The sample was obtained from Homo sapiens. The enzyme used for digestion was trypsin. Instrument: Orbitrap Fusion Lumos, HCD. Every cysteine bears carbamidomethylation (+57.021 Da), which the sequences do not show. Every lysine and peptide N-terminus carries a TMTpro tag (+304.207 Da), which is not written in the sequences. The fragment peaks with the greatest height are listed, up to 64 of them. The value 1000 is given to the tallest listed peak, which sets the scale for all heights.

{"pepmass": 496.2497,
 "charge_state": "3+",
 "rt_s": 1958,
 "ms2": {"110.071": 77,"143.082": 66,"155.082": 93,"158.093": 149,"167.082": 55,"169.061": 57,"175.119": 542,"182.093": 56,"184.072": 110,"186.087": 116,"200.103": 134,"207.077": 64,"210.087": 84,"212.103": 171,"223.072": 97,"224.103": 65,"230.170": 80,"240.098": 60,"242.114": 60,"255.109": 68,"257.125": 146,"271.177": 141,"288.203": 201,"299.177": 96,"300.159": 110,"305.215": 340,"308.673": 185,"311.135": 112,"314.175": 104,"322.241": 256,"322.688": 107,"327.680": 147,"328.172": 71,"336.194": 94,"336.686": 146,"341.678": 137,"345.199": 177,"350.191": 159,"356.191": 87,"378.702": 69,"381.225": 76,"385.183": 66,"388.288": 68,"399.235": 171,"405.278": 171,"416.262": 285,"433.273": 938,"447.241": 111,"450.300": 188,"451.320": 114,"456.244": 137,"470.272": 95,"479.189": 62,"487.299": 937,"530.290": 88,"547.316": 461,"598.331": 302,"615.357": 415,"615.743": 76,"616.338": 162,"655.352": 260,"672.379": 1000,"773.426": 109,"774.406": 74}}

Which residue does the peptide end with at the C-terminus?
Arginine, written R.

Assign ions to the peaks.
175.119 -> y(1) +R, 288.203 -> y(2) +I, 416.262 -> y(3) +Q, 487.299 -> y(4) +A, 615.357 -> y(5) +Q, 672.379 -> y(6) +G, 773.426 -> y(7) +T, 433.273 -> b(1) +Q, 547.316 -> b(2) +N, 158.093 -> y(1)-NH3, 271.177 -> y(2)-NH3, 399.235 -> y(3)-NH3, 470.272 -> y(4)-NH3, 598.331 -> y(5)-NH3, 655.352 -> y(6)-NH3, 378.702 -> y(7)-NH3^2, 530.290 -> b(2)-NH3, 616.338 -> b(3)-H3PO4, 774.406 -> b(5)-H3PO4, 405.278 -> a(1), 186.087 -> int GQ, 200.103 -> int QA, 257.125 -> int GQA, 385.183 -> int GQAQ, 305.215 -> whole tag

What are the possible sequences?
QNS[+79.9663]TGQAQIR
Conf.: 99%
Close rivals: n/a